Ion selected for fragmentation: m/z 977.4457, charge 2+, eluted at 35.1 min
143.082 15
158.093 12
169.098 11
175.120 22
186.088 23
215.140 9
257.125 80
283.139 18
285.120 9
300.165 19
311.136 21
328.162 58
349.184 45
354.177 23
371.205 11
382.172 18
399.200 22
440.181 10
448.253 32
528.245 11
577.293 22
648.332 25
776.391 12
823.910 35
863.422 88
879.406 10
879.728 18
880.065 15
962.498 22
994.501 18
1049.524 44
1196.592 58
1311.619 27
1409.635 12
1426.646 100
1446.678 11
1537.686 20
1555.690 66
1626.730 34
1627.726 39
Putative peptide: AANAAEN[+0.9840]DFSVSQAEVSSR
Reliability: 99%
Mass error: +2.9 ppm
Explained intensity: 83%
Cleavages seen: 16 of 18
Precursor neutral mass: 1952.877 Da
Stretches of unproven order: none
Labelled peaks:
143.082 15 b2
158.093 12 y1-17
169.098 11 unknown
175.120 22 y1
186.088 23 int. AN
215.140 9 unknown
257.125 80 b3
283.139 18 unknown
285.120 9 unknown
300.165 19 a4
311.136 21 b4-17
328.162 58 b4
349.184 45 y3
354.177 23 unknown
371.205 11 a5
382.172 18 b5-17
399.200 22 b5
440.181 10 unknown
448.253 32 y4
528.245 11 b6
577.293 22 y5
648.332 25 y6
776.391 12 y7
823.910 35 unknown
863.422 88 y8
879.406 10 unknown
879.728 18 unknown
880.065 15 unknown
962.498 22 y9
994.501 18 unknown
1049.524 44 y10
1196.592 58 y11
1311.619 27 y12
1409.635 12 unknown
1426.646 100 y13
1446.678 11 unknown
1537.686 20 y14-18
1555.690 66 y14
1626.730 34 y15
1627.726 39 y15 isotope

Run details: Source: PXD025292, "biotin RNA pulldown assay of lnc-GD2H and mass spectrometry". Sample: Mus musculus. Sample details: strain: C2C12; material: myoblast cell protein extract; treatment: biotinylated lnc-GD2H RNA pulldown; extract: streptavidin RNA pulldown, excised gel band. For digestion, trypsin was used. The spectra were recorded on Q Exactive.